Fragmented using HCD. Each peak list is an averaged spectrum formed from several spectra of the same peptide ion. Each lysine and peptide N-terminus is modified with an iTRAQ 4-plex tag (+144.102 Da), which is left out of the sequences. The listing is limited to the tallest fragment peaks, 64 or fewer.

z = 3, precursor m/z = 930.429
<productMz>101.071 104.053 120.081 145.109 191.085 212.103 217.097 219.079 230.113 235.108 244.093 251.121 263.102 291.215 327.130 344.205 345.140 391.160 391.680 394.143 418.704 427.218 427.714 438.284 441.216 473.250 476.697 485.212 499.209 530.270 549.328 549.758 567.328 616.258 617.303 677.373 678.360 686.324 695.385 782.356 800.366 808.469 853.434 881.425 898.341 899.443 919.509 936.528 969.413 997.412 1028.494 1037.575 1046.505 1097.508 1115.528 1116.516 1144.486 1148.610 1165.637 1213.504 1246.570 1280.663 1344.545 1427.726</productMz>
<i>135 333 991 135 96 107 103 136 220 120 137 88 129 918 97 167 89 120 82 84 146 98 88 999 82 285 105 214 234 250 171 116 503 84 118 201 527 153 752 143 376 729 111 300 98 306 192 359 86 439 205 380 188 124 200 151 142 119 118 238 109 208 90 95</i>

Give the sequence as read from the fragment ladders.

The precursor is at m/z 930.429, its charge is 3+, and its neutral mass is 2788.265 Da.

The y ions, taken from the C-terminus, build up from water plus a proton (19.018):
y1 291.215: +272.197 = K(+144.10)
y2 438.284: +147.069 = F
y3 567.328: +129.044 = E
y4 695.385: +128.057 = Q
y5 808.469: +113.084 = L/I
y6 936.528: +128.059 = Q
y7 1037.575: +101.047 = T
y8 1165.637: +128.062 = Q
y9 1280.663: +115.026 = D
y10 1427.726: +147.063 = F
Step from the last y ion to MH+: 1361.55 = residues left unassigned

b ladder, starting at 1.007 for a proton, read from the N-terminus:
b(n) 344.205: +343.198 = a mass that would fit A + Q, after taking off the terminal +144.10
b(n) 473.250: +129.045 = E
b(n) 530.270: +57.020 = G
b(n) 617.303: +87.033 = S
b(n) 898.341: +281.038 = residues left unassigned
b(n) 997.412: +99.071 = V
b(n) 1144.486: +147.074 = F

Across the two ladders, b 1144.486 to the complement of y 1427.726: 218.07 = a mass that would fit A + M(+15.99), or M + S

Reading, N- to C-terminus: (343.198 Da)EGS(281.038 Da)VF(218.07 Da)FDQTQLQEFK (unresolved stretches are given as masses). Each L may be isoleucine.

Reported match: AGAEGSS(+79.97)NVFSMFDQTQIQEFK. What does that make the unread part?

(+144.10)-AGA weighs 343.198, for the gap of 343.198.
S(+79.97)N weighs 281.041, for the gap of 281.038.
SM weighs 218.073, for the gap of 218.07.
Whole peptide: calculated 2788.266 Da, measured 2788.265.

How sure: fairly confident
Competing matches: AGAEGS(+79.97)SNVFSMFDQTQIQEFK [doubtful]
Assigned peaks (first sequence):
101.071 imm(Q)
104.053 imm(M)
120.081 imm(F)
145.109 tag ion
191.085 internal SM-28
212.103 internal QT-18
217.097 internal FS-18
219.079 internal SM
230.113 internal QT
235.108 internal FS
244.093 internal DQ
263.102 internal FD
291.215 y1
327.130 internal DQT-18
344.205 b3
345.140 internal DQT
391.160 internal FDQ
394.143 internal MFD
438.284 y2
473.250 b4
530.270 b5
567.328 y3
617.303 b6
677.373 y4-18
678.360 y4-17
686.324 b7-98
695.385 y4
800.366 b8-98
808.469 y5
898.341 b8
899.443 b9-98
919.509 y6-17
936.528 y6
969.413 a9
997.412 b9
1037.575 y7
1046.505 b10-98
1144.486 b10
1148.610 y8-17
1165.637 y8
1213.504 b11-18
1280.663 y9
1344.545 b12-18
1427.726 y10